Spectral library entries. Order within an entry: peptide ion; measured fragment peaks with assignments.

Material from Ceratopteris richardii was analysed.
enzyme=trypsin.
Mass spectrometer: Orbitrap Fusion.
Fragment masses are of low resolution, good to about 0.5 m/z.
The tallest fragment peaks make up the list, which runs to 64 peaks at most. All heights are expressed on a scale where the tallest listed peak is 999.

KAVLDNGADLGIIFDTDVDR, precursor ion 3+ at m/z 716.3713
471.4;141
490.8;134
504.3;91 y4
518.6;89
527.8;168 b11(2+)
529.2;84
547.3;72 y9(2+)
562.3;78
575.7;121
583.3;199
584.4;571 b12(2+)
585.1;74
605.2;226 y5
606.3;84 y5 M+1
618.2;81
624.5;71
627.3;89
632.7;106
640.9;999 b13(2+)
642.1;106
645.3;100
649.8;91
656.5;84
658.3;71
668.8;171
669.6;80
681.2;189
684.6;92
686.1;92
695.8;107
697.0;70
698.5;234 b7
699.4;178
700.4;72
702.3;127 y6-H2O
703.1;133
704.5;141
705.6;130
706.2;101
706.9;318
744.3;199
772.0;111 b15(2+)
797.6;163
813.7;119
821.3;101
822.6;139 b16(2+)
845.2;76
849.2;85
854.5;112
864.5;80
866.5;94 b9-H2O
867.4;756 y7
868.3;261
880.0;97 b17(2+)
893.5;155
912.0;80
929.9;117
980.5;452 y8
981.5;188 y8 M+1
987.4;221
1054.4;221 b11
1055.5;154 b11 M+1
1167.6;240 b12
1168.7;199 b12 M+1
Match probability: 0.99

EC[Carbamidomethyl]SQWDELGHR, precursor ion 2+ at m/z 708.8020
266.3;52
278.1;83
312.4;55 y2
369.2;93 y3
432.1;123
483.1;59
511.6;62
521.0;99 y8(2+)
556.7;73
561.1;87
564.8;46
565.4;53
581.2;52
587.0;86
594.3;96 y5-NH3
595.7;46
599.4;60
601.1;70
611.3;99 y5
612.3;92
634.8;118
641.8;60
644.2;92 y10(2+)
645.3;51
653.2;87
655.7;123
656.6;59
660.0;81
664.0;158
671.7;206
673.0;84
674.2;105 b5-NH3
678.9;69
680.5;198
682.0;100
682.9;229
688.6;167
690.3;279
691.5;748 b5
692.3;209 b5 M+1
696.7;64
697.9;163
700.0;999 prec-H2O(2+)
700.9;302
726.2;125 y6
765.4;51
804.7;193
805.3;94
806.2;90
899.1;85
911.4;59
912.5;113 y7
913.4;125
916.5;52
917.4;48
933.3;111
965.2;122
970.6;51
1048.3;54 b8
1073.7;46
1127.4;63 y9
1243.5;46
1286.7;80
1297.9;48
Match probability: 0.99

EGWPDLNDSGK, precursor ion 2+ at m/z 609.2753
291.2;34 y3
327.1;49
337.3;60
355.2;95 b3-H2O
373.2;175 b3
406.4;35
412.3;39
423.3;547 y8(2+)
451.1;66
452.2;59
516.2;109 y9(2+)
516.8;109
518.5;38
520.2;86 y5
522.0;40
523.9;44
524.8;155
530.4;123
535.9;42
539.7;35
541.3;34
548.4;55
550.4;70
567.2;70 b5-H2O
570.9;96
571.8;50
574.0;74
576.8;57
583.2;45
587.2;87
589.2;315
591.0;159
591.8;132
596.1;83
597.7;67
600.2;161 prec-H2O(2+)
600.9;146
601.9;34
628.1;45
633.4;67 y6
641.3;32
678.5;66
680.0;69
689.4;50
698.3;109 b6
727.3;36
732.1;83
748.2;119 y7
749.4;56 y7 M+1
755.9;66
768.4;36
795.4;34 b7-NH3
807.4;40
813.3;598
814.2;103
818.5;40
828.3;46
845.4;999 y8
846.4;340 y8 M+1
863.9;86
868.7;56
900.3;32
920.5;50
990.0;45
Match probability: 0.99